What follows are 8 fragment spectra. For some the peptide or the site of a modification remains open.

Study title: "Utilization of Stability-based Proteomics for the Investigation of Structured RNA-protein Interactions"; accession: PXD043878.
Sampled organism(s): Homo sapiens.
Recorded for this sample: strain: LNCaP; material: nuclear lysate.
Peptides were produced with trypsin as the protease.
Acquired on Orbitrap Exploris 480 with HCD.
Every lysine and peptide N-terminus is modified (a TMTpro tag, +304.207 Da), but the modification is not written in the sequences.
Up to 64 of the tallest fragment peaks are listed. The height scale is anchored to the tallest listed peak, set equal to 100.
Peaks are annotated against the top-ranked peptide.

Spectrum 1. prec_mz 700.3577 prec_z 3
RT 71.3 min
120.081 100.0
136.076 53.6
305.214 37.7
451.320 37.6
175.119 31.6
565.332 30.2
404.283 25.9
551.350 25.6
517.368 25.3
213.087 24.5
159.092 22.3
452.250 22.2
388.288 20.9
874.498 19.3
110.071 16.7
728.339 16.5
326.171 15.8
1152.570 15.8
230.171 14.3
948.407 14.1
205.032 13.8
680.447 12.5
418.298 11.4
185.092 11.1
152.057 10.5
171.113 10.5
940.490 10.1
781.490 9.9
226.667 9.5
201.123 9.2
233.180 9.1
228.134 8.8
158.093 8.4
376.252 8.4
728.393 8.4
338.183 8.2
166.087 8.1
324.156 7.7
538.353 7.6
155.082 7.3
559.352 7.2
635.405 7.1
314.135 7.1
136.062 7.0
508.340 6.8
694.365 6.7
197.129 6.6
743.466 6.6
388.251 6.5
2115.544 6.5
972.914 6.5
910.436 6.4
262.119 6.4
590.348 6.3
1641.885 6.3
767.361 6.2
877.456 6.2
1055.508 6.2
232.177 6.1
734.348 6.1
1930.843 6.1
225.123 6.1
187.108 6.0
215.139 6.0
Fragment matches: [(175.119, "y1 +R"), (338.183, "y2 +Y"), (728.339, "y5 +FNE"), (940.490, "y7 +LV"), (1055.508, "y8 +D"), (1152.570, "y9 +P"), (452.250, "b1 +M(+15.99)"), (565.332, "b2 +L"), (728.393, "b3 +Y"), (158.093, "y1-NH3"), (326.171, "PDL internal"), (120.081, "immonium F"), (136.076, "immonium Y"), (305.214, "whole tag")]
Interpretation: M(+15.99)LYFAPDLVFNEYR as its M+1 isotope
ID confidence: almost certain
Elemental formula: C93[13C]7H145N19[15N]2O26S
Calculated mass: 2097.0566 Da
Protein match: Androgen receptor (AR, P10275)
Neutral mass: 2098.051 Da (M+1 peak)

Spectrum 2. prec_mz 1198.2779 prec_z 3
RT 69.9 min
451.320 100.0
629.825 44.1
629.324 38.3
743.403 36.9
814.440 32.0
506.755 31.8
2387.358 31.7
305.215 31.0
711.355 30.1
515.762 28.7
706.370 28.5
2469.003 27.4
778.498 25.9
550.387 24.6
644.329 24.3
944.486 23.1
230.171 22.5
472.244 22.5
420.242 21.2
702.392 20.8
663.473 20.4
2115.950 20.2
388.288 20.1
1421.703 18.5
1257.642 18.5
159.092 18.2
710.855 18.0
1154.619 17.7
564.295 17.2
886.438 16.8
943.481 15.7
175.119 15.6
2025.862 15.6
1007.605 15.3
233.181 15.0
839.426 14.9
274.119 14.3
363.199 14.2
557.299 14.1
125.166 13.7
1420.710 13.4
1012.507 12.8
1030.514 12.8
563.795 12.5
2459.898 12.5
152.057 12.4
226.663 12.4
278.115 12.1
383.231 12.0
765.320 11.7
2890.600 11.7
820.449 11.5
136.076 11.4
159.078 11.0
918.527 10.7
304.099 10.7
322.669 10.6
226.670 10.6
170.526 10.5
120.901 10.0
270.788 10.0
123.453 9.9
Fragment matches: [(451.320, "y1 +K"), (550.387, "y2 +V"), (663.473, "y3 +L"), (778.498, "y4 +D"), (1007.605, "y6 +TQ"), (420.242, "b1 +D"), (557.299, "b2 +H"), (644.329, "b3 +S"), (322.669, "b3^2"), (743.403, "b4 +V"), (814.440, "b5 +A"), (943.481, "b6 +E"), (472.244, "b6^2"), (1030.514, "b7 +S"), (515.762, "b7^2"), (1257.642, "b9 +LN"), (629.324, "b9^2"), (1420.710, "b10 +Y"), (710.855, "b10^2"), (839.426, "b13^2 +VAS"), (363.199, "b4-H2O^2"), (1012.507, "b7-H2O"), (506.755, "b7-H2O^2"), (159.078, "AS internal"), (274.119, "SW internal"), (278.115, "NY internal"), (136.076, "immonium Y"), (159.092, "immonium W"), (305.215, "whole tag"), (629.825, "b9^2 13C"), (711.355, "b10^2 13C"), (944.486, "b6 13C"), (1421.703, "b10 13C")]
Interpretation: DHSVAESLNYVASWNMSM(+15.99)LQTQDLVK as its M+2 isotope
ID confidence: about even
Other contenders: DHSVAESLNYVASWNM(+15.99)SMLQTQDLVK as its M+2 isotope (about even)
Protein match: Delta(3,5)-Delta(2,4)-dienoyl-CoA isomerase, mitochondrial (ECH1, Q13011)
Neutral mass: 3591.812 Da (M+2 peak)

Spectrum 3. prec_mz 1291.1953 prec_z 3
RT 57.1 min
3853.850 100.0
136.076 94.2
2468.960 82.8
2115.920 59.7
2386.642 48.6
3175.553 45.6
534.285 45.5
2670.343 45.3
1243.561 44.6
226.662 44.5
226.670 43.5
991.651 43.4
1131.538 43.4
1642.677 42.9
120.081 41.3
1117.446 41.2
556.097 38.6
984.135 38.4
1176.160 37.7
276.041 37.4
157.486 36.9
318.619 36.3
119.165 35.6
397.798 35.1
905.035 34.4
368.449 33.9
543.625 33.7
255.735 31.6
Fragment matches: [(1117.446, "y19^2"), (534.285, "b3 +GGD"), (2468.960, "b21"), (120.081, "immonium F"), (136.076, "immonium Y")]
Interpretation: GGDGYDGGYGGFDDYGGYNNYGYGNDGFDDRMR as its M+1 isotope
ID confidence: about even
Neutral mass: 3870.564 Da (M+1 peak)

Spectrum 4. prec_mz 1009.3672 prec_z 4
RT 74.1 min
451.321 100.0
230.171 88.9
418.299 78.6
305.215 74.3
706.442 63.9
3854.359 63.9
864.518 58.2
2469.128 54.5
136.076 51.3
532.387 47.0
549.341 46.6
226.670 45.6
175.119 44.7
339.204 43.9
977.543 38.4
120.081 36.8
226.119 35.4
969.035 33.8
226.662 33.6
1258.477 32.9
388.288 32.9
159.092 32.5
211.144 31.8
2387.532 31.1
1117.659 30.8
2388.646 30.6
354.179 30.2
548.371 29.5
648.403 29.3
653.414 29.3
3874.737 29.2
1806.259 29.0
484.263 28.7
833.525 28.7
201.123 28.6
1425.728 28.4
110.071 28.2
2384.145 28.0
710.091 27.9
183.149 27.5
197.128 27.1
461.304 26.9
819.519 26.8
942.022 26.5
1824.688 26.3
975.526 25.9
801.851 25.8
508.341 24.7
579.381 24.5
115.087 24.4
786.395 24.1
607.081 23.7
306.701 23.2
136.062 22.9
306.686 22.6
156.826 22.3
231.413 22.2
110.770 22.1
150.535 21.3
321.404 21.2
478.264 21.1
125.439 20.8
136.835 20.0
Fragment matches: [(451.321, "y1 +K"), (706.442, "y4 +PGT"), (819.519, "y5 +L"), (418.299, "b1 +I"), (549.341, "b2 +M"), (864.518, "b5 +LTT"), (305.215, "whole tag")]
Interpretation: IMLTTPQQIQLNPLQPVPVVKPAVLPGTK as its M+1 isotope
ID confidence: about even
Other contenders: IMLTTPQQIQLN(+0.98)PLQPVPVVKPAVLPGTK (less likely)
Neutral mass: 4033.440 Da (M+1 peak)

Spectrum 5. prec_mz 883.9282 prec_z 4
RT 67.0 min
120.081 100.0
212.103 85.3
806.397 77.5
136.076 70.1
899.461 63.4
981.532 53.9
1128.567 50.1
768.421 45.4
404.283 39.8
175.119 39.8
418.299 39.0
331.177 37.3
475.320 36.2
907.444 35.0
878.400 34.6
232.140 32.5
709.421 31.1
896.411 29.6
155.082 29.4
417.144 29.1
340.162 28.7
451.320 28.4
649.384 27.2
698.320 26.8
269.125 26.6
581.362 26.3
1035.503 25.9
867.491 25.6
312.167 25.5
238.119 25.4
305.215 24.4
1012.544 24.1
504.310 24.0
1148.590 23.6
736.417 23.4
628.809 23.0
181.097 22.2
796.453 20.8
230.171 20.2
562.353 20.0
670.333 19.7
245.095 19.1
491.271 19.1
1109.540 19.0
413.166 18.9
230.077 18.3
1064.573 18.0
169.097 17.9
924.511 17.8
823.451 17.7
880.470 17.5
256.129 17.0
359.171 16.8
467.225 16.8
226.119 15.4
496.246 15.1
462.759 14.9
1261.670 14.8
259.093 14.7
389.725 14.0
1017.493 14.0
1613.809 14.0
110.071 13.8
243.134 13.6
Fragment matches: [(175.119, "y1 +R"), (806.397, "y6"), (907.444, "y7 +T"), (1035.503, "y8 +Q"), (1148.590, "y9 +L"), (1261.670, "y10 +I"), (404.283, "b1 +V"), (475.320, "b2 +A"), (562.353, "b3 +S"), (649.384, "b4 +S"), (736.417, "b5 +S"), (823.451, "b6 +S"), (880.470, "b7 +G"), (1109.540, "b9 +NN(+0.98)"), (1017.493, "y8-H2O"), (1613.809, "y14-CH4SO"), (238.119, "SPA-H2O internal"), (256.129, "SPA internal"), (417.144, "PM(+15.99)GD internal"), (120.081, "immonium F"), (305.215, "whole tag")]
Interpretation: VASSSSGNN(+0.98)FLSGSPASPM(+15.99)GDILQTPQFQMR
ID confidence: about even
Other contenders: VASSSSGN(+0.98)NFLSGSPASPM(+15.99)GDILQTPQFQMR (less likely)
Protein match: Nuclear mitotic apparatus protein 1 (NUMA1, Q14980)
Neutral mass: 3531.684 Da

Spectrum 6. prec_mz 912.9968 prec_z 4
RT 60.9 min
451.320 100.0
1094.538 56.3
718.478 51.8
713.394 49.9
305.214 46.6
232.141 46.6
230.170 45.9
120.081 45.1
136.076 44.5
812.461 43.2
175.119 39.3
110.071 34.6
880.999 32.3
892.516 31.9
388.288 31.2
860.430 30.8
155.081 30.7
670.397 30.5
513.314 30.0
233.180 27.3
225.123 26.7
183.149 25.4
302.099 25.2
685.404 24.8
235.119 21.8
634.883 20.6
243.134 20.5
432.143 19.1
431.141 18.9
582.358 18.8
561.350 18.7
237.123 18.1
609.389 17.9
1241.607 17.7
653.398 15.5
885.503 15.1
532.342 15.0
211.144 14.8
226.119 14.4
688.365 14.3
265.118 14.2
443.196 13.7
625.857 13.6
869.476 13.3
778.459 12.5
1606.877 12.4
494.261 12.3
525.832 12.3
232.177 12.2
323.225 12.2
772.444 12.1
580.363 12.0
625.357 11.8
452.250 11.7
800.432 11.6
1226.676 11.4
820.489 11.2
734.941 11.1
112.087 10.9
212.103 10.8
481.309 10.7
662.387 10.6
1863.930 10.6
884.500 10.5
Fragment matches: [(175.119, "y1 +R"), (513.314, "y4 +PQL"), (860.430, "y7 +SME"), (1094.538, "y9 +PH"), (1241.607, "y10 +F"), (525.832, "b5^2"), (561.350, "b6^2 +A"), (634.883, "b7^2 +F"), (685.404, "b8^2 +T"), (734.941, "b9^2 +V"), (778.459, "b10^2 +S"), (892.516, "b12^2 +LD"), (481.309, "b4-H2O^2"), (494.261, "PGPLE internal"), (110.071, "immonium H"), (112.087, "immonium R-NH3"), (120.081, "immonium F"), (305.214, "whole tag")]
Interpretation: AGNKAAFTVSLDPGPLEQFPHSMEPQLR as its M+3 isotope
ID confidence: highly likely
Other contenders: AGNKAAFTVSLDPGPLEQ(+0.98)FPHSMEPQLR as its M+2 isotope (less likely)
Elemental formula: C151[13C]14H259N39[15N]4O47S
Calculated mass: 3644.9270 Da
Protein match: mRNA turnover protein 4 homolog (MRTO4, Q9UKD2)
Neutral mass: 3647.958 Da (M+3 peak)

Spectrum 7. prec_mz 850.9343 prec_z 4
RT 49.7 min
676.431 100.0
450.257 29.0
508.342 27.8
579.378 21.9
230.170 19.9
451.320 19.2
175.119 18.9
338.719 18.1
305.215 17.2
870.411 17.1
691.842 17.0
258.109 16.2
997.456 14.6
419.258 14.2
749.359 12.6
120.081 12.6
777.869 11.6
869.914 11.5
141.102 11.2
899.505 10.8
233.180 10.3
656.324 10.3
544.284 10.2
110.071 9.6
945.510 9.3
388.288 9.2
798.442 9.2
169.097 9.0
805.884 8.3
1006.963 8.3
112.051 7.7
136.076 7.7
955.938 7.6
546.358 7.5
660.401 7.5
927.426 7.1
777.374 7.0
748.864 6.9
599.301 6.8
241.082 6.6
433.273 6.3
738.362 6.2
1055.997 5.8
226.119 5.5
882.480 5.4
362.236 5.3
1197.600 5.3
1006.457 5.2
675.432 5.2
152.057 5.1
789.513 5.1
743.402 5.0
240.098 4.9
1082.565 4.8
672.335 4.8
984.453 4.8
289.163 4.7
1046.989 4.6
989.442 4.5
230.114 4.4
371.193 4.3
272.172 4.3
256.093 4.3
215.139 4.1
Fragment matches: [(451.320, "y1 +K"), (508.342, "y2 +G"), (579.378, "y3 +A"), (676.431, "y4 +P"), (338.719, "y4^2"), (789.513, "y5 +I"), (362.236, "b1 +G"), (419.258, "b2 +G"), (798.442, "b6"), (945.510, "b7 +F"), (1082.565, "b8 +H"), (1197.600, "b9 +D"), (599.301, "b9^2"), (656.324, "b10^2 +N"), (691.842, "b11^2 +A"), (748.864, "b12^2 +N"), (777.374, "b13^2 +G"), (805.884, "b14^2 +G"), (869.914, "b15^2 +Q"), (927.426, "b16^2 +N(+0.98)"), (955.938, "b17^2 +G"), (1006.457, "b18^2 +T"), (1055.997, "b19^2 +V"), (997.456, "b18-H2O^2"), (1046.989, "b19-H2O^2"), (141.102, "PA-CO internal"), (169.097, "PA internal"), (226.119, "PAG internal"), (230.114, "QE-CO internal"), (240.098, "QE-H2O internal"), (258.109, "QE internal"), (371.193, "QEI internal"), (110.071, "immonium H"), (120.081, "immonium F"), (305.215, "whole tag"), (777.869, "b13^2 13C"), (870.411, "b15^2 13C"), (1006.963, "b18^2 13C")]
Interpretation: GGPPGQFHDNANGGQN(+0.98)GTVQEIMIPAGK
ID confidence: highly likely
Elemental formula: C134[13C]14H232N38[15N]4O47S
Calculated mass: 3399.7127 Da
Protein match: Far upstream element-binding protein 2 (KHSRP, Q92945)
Neutral mass: 3399.708 Da

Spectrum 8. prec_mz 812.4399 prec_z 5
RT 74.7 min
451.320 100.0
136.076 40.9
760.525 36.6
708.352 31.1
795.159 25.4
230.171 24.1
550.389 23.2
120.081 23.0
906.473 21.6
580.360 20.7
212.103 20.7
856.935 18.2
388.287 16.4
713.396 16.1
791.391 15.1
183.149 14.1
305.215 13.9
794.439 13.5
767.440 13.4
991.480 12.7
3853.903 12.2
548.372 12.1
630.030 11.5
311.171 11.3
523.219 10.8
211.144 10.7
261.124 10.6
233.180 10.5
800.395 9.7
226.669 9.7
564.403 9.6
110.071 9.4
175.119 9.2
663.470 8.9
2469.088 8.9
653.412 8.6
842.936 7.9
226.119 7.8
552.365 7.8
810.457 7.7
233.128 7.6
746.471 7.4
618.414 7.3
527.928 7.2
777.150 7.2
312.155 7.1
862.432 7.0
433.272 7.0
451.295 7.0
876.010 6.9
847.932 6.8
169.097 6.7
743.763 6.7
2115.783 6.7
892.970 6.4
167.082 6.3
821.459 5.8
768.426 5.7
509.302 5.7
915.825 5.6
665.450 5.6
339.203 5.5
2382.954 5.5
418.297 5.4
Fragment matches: [(451.320, "y1 +K"), (550.389, "y2 +V"), (663.470, "y3 +L"), (760.525, "y4 +P"), (433.272, "b1 +Q"), (821.459, "b5"), (708.352, "b10^2"), (800.395, "b12^2 +PS"), (856.935, "b13^2 +L"), (906.473, "b14^2 +V"), (791.391, "b12-H2O^2"), (847.932, "b13-H2O^2"), (169.097, "PA internal"), (183.149, "LP-CO internal"), (211.144, "LP internal"), (212.103, "PN internal"), (226.119, "PAG internal"), (233.128, "PY-CO internal"), (261.124, "PY internal"), (311.171, "VPN internal"), (339.203, "LPAG internal"), (523.219, "PYFD internal"), (110.071, "immonium H"), (120.081, "immonium F"), (136.076, "immonium Y"), (305.215, "whole tag")]
Interpretation: QGPPHINHDDPSLVPNVPYFDLPAGLMAPLVK as its M+1 isotope
ID confidence: more likely than not
Other contenders: QGPPHINHDDPSLVPN(+0.98)VPYFDLPAGLMAPLVK (less likely)
Protein match: Calcium homeostasis endoplasmic reticulum protein (CHERP, Q8IWX8)
Neutral mass: 4057.163 Da (M+1 peak)